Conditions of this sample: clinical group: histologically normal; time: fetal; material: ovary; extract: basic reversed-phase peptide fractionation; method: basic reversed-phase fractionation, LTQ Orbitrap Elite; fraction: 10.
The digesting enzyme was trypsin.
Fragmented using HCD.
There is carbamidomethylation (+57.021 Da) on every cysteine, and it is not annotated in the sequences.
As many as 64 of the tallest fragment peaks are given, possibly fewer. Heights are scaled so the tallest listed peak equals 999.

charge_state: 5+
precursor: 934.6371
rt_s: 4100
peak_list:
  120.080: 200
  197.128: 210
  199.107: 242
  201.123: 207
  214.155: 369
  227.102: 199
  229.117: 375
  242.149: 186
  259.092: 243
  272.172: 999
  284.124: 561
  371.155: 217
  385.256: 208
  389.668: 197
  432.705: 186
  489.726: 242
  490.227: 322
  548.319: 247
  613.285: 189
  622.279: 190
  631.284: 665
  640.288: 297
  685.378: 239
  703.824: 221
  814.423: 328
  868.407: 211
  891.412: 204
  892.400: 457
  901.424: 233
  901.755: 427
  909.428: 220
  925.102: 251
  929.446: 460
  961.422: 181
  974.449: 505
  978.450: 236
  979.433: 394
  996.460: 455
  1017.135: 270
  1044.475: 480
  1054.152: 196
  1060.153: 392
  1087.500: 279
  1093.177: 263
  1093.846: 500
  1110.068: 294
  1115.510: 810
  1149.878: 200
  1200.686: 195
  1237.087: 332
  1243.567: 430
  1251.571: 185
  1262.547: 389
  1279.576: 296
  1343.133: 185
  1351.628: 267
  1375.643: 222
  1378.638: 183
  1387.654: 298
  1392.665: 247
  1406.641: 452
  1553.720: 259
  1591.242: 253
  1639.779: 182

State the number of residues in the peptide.
40 residues.

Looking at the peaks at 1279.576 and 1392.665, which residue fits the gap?
It works out to 113.089, which fits leucine or isoleucine (L/I) (residue mass 113.084).

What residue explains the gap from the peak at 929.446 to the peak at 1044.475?
With a residue mass of 115.027, aspartate (D) matches the gap of 115.029.

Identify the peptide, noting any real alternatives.
QLCAEHGISPEGIVEEFATEGTDRKDVFFYQADDEHYIPR (confident, 99%)

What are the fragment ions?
{"120.080": "imm. F", "199.107": "internal PE-CO", "201.123": "internal IS", "214.155": "a2", "227.102": "internal PE", "229.117": "internal VE", "242.149": "b2", "259.092": "internal EE", "272.172": "y2", "284.124": "internal PEG", "371.155": "internal SPEG", "385.256": "y3", "389.668": "b7-H2O^2", "489.726": "b9-H2O^2", "548.319": "y4", "613.285": "y10-H2O^2", "631.284": "b12-H2O^2", "640.288": "b12^2", "685.378": "y5", "703.824": "y11^2", "814.423": "y6", "891.412": "b8-H2O", "892.400": "b8-NH3", "901.424": "y22^3", "901.755": "y22^3 M+1", "909.428": "b8", "925.102": "y23^3", "929.446": "y7", "978.450": "b9-H2O", "979.433": "b9-NH3", "996.460": "b9", "1017.135": "y25^3", "1044.475": "y8", "1060.153": "y26^3", "1093.177": "y27^3", "1115.510": "y9", "1149.878": "y29^3", "1243.567": "y10", "1262.547": "b12-NH3", "1279.576": "b12", "1343.133": "y22-NH3^2", "1351.628": "y22^2", "1375.643": "b13-NH3", "1378.638": "y23-NH3^2", "1392.665": "b13", "1406.641": "y11", "1553.720": "y12"}